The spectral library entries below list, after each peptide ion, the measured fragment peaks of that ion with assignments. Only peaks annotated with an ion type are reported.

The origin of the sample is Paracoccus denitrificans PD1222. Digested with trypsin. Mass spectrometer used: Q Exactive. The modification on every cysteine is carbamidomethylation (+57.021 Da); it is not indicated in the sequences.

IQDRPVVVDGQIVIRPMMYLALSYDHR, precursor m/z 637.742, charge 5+
225.124 9 b2-NH3
229.100 22 int PM
242.151 16 b2
295.638 5 y4^2
299.172 8 int GQI
301.116 14 int DGQ
312.178 100 y2
339.155 13 y5^2
355.204 14 b6^2
395.697 14 y6^2
404.736 14 b7^2
427.205 13 y3
431.216 8 y7^2
511.786 8 b9^2
513.277 13 b4
590.272 21 y4
595.315 4 b11-H2O^2
604.327 10 b11^2
677.302 93 y5
709.401 32 b6
780.470 9 a7
790.386 50 y6
808.468 40 b7
861.422 52 y7
907.536 11 b8
932.982 21 y15^2
959.036 14 b17^2
974.503 14 y8
989.529 10 y16^2
1004.547 9 b9-H2O
1022.564 10 b9
1024.571 17 b18^2
1079.583 4 b10
1106.098 24 b19^2
1139.585 4 y19^2
1207.648 8 b11
Confidence: 99%

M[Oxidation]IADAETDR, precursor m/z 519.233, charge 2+
74.061 24 imm(T)
84.045 5 imm(E-H2O)
86.097 29 imm(L/I)
102.055 7 imm(E)
175.119 37 y1
197.129 6 b2-CH4SO
233.132 100 a2
261.127 18 b2
332.165 12 b3
391.192 10 y3
487.235 10 p-CH4SO^2
591.274 29 y5
706.302 26 y6
777.338 61 y7
890.422 6 y8
Confidence: 99%

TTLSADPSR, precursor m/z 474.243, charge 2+
70.066 4 imm(P)
74.061 14 a1
86.097 79 imm(L/I)
131.082 3 int SA-CO
141.067 4 int SA-H2O
159.077 8 int SA
173.129 6 int LS-CO
175.107 56 a2
175.120 7 y1
183.113 2 int LS-H2O
185.092 37 b2-H2O
187.144 15 int TL-CO
197.129 2 int TL-H2O
201.124 9 int LS
203.103 45 b2
215.139 6 int TL
298.176 16 b3-H2O
341.191 4 y3-H2O
342.177 7 y3-NH3
359.204 100 y3
387.188 2 int LSAD
414.715 2 y8-H2O^2
457.206 2 y4-NH3
545.269 18 y5
614.289 2 y6-H2O
632.300 63 y6
727.375 2 y7-H2O
745.384 48 y7
846.435 2 y8
Confidence: 99%